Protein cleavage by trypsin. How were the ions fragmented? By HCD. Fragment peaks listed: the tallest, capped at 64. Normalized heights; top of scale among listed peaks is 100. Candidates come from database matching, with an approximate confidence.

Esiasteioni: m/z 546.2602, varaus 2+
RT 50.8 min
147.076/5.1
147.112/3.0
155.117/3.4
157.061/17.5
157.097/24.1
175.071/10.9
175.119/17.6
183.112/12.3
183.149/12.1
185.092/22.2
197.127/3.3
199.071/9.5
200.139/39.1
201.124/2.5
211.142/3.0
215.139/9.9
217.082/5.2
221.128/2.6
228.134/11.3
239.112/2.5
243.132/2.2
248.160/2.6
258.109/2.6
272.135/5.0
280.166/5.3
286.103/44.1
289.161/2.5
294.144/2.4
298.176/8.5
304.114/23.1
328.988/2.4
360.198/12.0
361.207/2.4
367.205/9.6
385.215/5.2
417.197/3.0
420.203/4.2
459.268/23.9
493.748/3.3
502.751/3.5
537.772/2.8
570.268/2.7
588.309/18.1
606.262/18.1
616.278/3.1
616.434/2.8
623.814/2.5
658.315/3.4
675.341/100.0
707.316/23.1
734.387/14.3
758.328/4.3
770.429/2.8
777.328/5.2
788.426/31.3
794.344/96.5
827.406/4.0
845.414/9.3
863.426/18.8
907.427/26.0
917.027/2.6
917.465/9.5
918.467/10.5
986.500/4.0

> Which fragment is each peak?
157.10 is a2, 175.12 is y1, 185.09 is b2, 272.14 is y2-NH3, 280.17 is b3-H2O, 289.16 is y2, 298.18 is b3, 420.20 is y3, 502.75 is y9++, 606.26 is y5, 707.32 is y6, 794.34 is y7, 907.43 is y8

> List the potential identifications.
{"SPISTGEMNR": "confident, 99%"}